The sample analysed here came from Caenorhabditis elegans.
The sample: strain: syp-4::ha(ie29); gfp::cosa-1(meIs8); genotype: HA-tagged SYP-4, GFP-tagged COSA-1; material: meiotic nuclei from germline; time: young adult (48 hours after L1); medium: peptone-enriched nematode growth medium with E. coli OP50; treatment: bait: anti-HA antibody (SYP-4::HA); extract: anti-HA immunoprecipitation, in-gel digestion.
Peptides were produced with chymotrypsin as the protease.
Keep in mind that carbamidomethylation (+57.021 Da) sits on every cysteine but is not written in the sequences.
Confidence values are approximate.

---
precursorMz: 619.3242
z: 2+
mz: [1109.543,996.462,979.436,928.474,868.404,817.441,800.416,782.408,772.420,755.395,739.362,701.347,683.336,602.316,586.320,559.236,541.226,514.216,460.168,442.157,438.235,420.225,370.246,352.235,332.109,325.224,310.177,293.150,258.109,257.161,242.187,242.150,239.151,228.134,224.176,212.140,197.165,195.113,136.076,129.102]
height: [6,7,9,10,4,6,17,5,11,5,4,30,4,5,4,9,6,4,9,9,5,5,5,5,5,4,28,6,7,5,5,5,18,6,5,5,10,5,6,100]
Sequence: KIQESDVQKY, probability 0.99
Modifications: none; Chemical formula: C54H88N14O19; Monoisotopic mass: 1236.6350 Da; Precursor error: -0.9 ppm; Explained intensity: 54%; From protein: Peptidase M16 N-terminal domain-containing protein (ucr-2.3, Q9TZ33); Position in protein: 393-402; Taxon: Caenorhabditis elegans; Neutral mass: 1236.634 Da; Termini: one end was not made by the enzyme; Residues the ladder does not order: K9-Y10
Explained peaks: {"310.177": "y2", "438.235": "y3", "739.362": "y6", "868.404": "y7", "996.462": "y8", "1109.543": "y9", "242.187": "b2", "370.246": "b3", "586.320": "b5", "701.347": "b6", "800.416": "b7", "928.474": "b8", "293.150": "y2-NH3", "420.225": "y3-H2O", "979.436": "y8-NH3", "224.176": "b2-H2O", "352.235": "b3-H2O", "683.336": "b6-H2O", "782.408": "b7-H2O", "772.420": "a7", "228.134": "internal VQ", "242.150": "internal IQ", "257.161": "internal QK", "258.109": "internal QE", "332.109": "internal ESD", "460.168": "internal QESD", "136.076": "imm(Y)"}